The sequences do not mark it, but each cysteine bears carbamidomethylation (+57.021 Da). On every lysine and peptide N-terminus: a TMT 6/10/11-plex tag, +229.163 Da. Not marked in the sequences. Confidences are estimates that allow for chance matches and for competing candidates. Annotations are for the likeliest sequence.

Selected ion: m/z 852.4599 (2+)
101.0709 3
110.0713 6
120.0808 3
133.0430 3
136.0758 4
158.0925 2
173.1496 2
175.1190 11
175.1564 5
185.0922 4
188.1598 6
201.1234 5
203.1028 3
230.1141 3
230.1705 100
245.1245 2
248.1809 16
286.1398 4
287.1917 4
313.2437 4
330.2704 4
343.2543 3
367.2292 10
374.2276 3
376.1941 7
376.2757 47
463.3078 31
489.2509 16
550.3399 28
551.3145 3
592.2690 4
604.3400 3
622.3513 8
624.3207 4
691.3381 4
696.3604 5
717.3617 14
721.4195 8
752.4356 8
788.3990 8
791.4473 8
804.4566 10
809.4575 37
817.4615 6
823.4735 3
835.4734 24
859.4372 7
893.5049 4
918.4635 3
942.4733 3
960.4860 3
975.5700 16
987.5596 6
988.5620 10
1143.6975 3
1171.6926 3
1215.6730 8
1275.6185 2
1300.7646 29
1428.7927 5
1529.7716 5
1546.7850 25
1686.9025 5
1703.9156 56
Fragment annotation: 175.1190 is y1 +R, 987.5596 is y9, 1215.6730 is y11 +LD, 287.1917 is b1 +G, 374.2276 is b2 +S, 489.2509 is b3 +D, 717.3617 is b5 +LD, 788.3990 is b6 +A, 859.4372 is b7 +A, 960.4860 is b8 +T, 158.0925 is y1-NH3, 245.1245 is y2-NH3, 942.4733 is b8-H2O, 1703.9156 is prec, 101.0709 is immonium Q, 230.1705 is intact tag
Sequence: GSDLDAATQQLLSR
Conf.: high
Molecular formula: C68[13C]4H123N20[15N]O26
Precursor mass error: -0.0 ppm
Bonds covered: 8 of 13
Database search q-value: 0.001
Observed mass: 1702.905 Da
Order not shown by the fragments: L4-D5, Q9-S13

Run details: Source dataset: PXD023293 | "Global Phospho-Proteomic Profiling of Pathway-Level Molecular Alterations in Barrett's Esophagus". Sampled organism(s): Homo sapiens. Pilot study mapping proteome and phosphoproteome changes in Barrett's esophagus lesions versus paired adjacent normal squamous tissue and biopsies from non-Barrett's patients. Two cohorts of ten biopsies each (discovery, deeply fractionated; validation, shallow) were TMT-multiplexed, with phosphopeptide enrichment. Conditions of this sample: material: esophageal biopsy; multiplexed: Barrett's esophagus, paired adjacent normal and non-Barrett's control biopsies. Enzyme used for proteolysis: trypsin. Data were collected on Q Exactive HF-X. The peak lists were processed by MaxQuant, which moves fragments of known charge to their 1+ m/z.